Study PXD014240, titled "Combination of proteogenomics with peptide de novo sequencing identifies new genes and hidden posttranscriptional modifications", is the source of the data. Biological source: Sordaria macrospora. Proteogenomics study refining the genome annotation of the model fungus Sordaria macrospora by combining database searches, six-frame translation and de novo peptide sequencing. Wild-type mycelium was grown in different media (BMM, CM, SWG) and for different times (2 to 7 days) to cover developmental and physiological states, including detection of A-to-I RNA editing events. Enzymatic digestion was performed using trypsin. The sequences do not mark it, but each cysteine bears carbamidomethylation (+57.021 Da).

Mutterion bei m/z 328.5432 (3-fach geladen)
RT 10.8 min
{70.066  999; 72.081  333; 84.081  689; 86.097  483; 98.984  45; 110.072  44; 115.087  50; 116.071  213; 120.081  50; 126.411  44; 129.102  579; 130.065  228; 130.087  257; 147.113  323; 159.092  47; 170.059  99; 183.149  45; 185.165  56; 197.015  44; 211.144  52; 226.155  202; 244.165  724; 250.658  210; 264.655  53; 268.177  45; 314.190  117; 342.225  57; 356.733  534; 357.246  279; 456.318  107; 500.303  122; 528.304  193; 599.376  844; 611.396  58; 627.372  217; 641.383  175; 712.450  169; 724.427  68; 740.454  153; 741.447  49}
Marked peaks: y1 at 147.113; y2 at 244.165; y3 at 357.246; y4 at 456.318; b3 at 342.225; b4 at 528.304; b4^2 at 264.655; b5 at 627.372; b5^2 at 314.190; b6 at 740.454; y1-18 at 129.102; y1-17 at 130.087; y2-18 at 226.155; b2-17 at 268.177; a5 at 599.376; internal LP-28 at 183.149; internal LP at 211.144; P immonium at 70.066; V immonium at 72.081; K-17 immonium at 84.081; L/I immonium at 86.097; W immonium at 159.092
Candidate: RKGWVLPK
Probability correct: 99%
Other candidates: none
Mods: none
Precursor mass error: +0.2 ppm
Share of listed intensity explained: 75%
Bond coverage: 5 of 7
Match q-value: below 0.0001
Protein match: Nudix hydrolase domain-containing protein (SMACR_02487, A0A8S8ZLI0)
Species: Sordaria macrospora
Order not fixed by the main ion series: R1-G3